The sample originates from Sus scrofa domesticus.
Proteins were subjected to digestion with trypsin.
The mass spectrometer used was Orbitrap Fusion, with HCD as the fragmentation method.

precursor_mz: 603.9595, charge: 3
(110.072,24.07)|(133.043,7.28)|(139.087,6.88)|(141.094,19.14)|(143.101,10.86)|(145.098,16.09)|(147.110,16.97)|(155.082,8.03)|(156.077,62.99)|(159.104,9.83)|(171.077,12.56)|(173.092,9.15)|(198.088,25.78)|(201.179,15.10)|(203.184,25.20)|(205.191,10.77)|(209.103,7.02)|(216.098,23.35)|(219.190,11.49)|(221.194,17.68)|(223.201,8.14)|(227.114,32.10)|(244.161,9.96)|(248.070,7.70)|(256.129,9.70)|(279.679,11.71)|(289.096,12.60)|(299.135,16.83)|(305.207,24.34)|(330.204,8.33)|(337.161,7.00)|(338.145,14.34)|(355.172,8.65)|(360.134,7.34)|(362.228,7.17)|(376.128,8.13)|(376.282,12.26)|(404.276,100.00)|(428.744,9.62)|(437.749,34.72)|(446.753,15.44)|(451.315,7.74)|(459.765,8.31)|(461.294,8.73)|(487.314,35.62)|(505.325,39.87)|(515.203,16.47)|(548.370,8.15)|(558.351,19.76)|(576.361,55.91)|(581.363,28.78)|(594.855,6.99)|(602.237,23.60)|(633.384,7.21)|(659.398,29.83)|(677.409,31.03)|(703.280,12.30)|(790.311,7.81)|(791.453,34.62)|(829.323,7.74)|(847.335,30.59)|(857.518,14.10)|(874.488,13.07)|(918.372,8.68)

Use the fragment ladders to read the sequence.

The uncharged mass of the precursor at m/z 603.9595 (3+) is 1808.857 Da.

y-ion series, C-terminus onward, starting at 19.018 (water plus a proton):
y1 156.077: +137.059 = H
y2 227.114: +71.037 = A
y3 355.172: +128.058 = Q
y4 515.203: +160.031 = C(+57.02)
y5 602.237: +87.034 = S
y6 703.280: +101.043 = T
y7 790.311: +87.031 = S
y8 847.335: +57.024 = G
y9 918.372: +71.037 = A
What is left from the last y ion to MH+: 891.49 = unidentified residues

b ions: N-terminus first, starting mass one proton (1.007):
b1 404.276: +403.269 = V with the terminal +304.21
b2 505.325: +101.049 = T
b3 576.361: +71.036 = A
b4 677.409: +101.048 = T
b5 791.453: +114.044 = N

Joining the ladders at b 791.453 and y 918.372: 101.05 = T

The sequence assigned to this spectrum is (itraq8)-VTATNTAGSTSC(cam)QAH, and its computed mass is 1808.863 Da.

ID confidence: secure
Peak assignments: Imm-H (110.072) | Imm-C(cam) (133.043) | int. TA-CO (145.098) | int. TA-H2O (155.082) | y1 (156.077) | int. TA (173.092) | int. TN-H2O (198.088) | y2-H2O (209.103) | int. TN (216.098) | y2 (227.114) | int. SC(cam) (248.070) | int. C(cam)Q (289.096) | y3-H2O (337.161) | y3-NH3 (338.145) | y3 (355.172) | int. C(cam)QA (360.134) | int. SC(cam)Q (376.128) | a1 (376.282) | b1 (404.276) | b2-H2O (487.314) | b2 (505.325) | y4 (515.203) | a3 (548.370) | b3-H2O (558.351) | b3 (576.361) | y5 (602.237) | b4-H2O (659.398) | b4 (677.409) | y6 (703.280) | y7 (790.311) | b5 (791.453) | y8-H2O (829.323) | y8 (847.335) | b6-H2O (874.488) | y9 (918.372)